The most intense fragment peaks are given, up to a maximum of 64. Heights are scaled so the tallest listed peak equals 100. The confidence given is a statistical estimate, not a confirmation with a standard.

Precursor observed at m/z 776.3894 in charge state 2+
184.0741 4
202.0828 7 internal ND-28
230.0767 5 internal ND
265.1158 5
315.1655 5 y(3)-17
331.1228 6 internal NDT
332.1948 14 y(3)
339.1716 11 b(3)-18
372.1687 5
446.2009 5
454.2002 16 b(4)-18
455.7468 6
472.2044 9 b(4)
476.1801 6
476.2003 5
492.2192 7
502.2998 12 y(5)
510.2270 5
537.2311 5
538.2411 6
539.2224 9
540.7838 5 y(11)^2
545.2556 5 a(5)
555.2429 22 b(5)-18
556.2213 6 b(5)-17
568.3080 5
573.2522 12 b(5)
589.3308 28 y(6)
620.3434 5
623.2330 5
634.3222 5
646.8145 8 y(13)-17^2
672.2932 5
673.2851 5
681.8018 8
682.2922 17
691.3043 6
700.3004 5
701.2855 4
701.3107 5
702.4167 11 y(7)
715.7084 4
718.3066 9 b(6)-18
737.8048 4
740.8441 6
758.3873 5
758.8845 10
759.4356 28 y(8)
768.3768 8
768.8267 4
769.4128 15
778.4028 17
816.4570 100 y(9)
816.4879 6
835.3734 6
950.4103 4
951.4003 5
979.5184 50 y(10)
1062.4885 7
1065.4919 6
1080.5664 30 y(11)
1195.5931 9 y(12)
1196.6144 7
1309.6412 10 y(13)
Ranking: {"EINDTYGGLSGLGQK": "99%"}
Mass error: +4.2 ppm
Matched intensity: 62%
Backbone bonds with an ion: 10 of 14
Residues the ladder does not order: E1-I2, G11-L12, G13-K15

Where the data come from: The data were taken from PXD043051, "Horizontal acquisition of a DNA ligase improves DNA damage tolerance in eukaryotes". Organism(s): Adineta vaga. Sample details: material: whole animal soluble protein extract. Digestion was done with trypsin. What were the spectra measured on? timsTOF Pro.